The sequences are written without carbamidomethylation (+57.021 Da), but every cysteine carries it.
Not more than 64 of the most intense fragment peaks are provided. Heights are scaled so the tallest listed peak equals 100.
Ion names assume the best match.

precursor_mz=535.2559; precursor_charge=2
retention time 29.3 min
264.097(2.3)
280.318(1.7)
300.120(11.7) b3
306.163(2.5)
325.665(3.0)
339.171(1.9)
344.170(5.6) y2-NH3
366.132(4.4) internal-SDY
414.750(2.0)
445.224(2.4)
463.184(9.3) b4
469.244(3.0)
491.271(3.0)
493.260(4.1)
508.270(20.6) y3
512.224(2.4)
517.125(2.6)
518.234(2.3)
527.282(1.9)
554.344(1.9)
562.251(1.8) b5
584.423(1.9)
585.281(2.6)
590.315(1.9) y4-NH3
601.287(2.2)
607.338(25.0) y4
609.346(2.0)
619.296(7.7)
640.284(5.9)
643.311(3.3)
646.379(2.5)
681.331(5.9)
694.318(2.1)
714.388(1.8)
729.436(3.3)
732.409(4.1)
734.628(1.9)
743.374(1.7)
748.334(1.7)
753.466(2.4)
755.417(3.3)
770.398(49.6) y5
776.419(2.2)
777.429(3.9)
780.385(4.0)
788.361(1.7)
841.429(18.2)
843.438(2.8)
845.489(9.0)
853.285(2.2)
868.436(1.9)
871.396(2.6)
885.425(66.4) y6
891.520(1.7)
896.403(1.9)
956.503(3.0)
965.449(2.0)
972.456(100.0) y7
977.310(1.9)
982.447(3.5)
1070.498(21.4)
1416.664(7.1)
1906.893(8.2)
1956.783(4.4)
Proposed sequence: PSDYVFWR
Certainty: 99%
Also possible: none found
Modified residues: none
Theoretical neutral mass: 1068.5029 Da
Mass error: -5.3 ppm
Matched intensity: 60%
Bonds covered: 5 of 7
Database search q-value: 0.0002
Order not shown by the fragments: F6-R8

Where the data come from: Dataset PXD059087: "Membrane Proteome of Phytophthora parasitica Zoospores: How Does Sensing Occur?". Sample origin: Phytophthora nicotianae. Sample details: material: zoospore cell body membrane fraction; time: zoospore stage; medium: V8 liquid medium, then 2% water agar for 7 days, zoospores released in water; extract: membrane-enriched (Mem-PER), SDS-PAGE gel band in-gel tryptic digest. The digestion used trypsin. MS instrument: timsTOF Pro.